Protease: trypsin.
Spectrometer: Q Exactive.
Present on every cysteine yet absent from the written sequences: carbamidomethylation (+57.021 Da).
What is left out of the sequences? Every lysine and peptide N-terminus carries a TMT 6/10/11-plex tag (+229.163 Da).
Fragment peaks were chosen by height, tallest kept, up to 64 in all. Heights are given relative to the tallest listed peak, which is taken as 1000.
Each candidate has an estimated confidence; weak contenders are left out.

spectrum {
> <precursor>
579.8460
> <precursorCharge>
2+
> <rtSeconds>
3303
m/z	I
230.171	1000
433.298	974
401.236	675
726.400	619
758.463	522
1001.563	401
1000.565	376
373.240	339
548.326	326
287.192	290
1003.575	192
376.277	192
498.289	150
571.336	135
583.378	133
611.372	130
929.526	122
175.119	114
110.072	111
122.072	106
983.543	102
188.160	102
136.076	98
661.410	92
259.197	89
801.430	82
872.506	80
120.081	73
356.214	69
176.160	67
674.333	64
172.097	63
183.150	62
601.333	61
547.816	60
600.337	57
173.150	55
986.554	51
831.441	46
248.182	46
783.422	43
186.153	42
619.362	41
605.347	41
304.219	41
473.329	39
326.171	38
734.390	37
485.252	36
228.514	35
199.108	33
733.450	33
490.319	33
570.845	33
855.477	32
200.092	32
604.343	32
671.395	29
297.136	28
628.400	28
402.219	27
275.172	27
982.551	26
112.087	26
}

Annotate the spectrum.
230.171 cleaved tag | 259.197 a1 | 287.192 b1 | 326.171 int(PID) | 373.240 a2 | 376.277 y1 | 401.236 b2 | 433.298 y2 | 498.289 b3 | 548.326 y3 | 570.845 p-18^2 | 571.336 p-17^2 | 583.378 a4 | 611.372 b4 | 661.410 y4 | 726.400 b5 | 758.463 y5 | 783.422 b6 | 855.477 y6-17 | 872.506 y6

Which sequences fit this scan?
  GNPIDGK (0.99)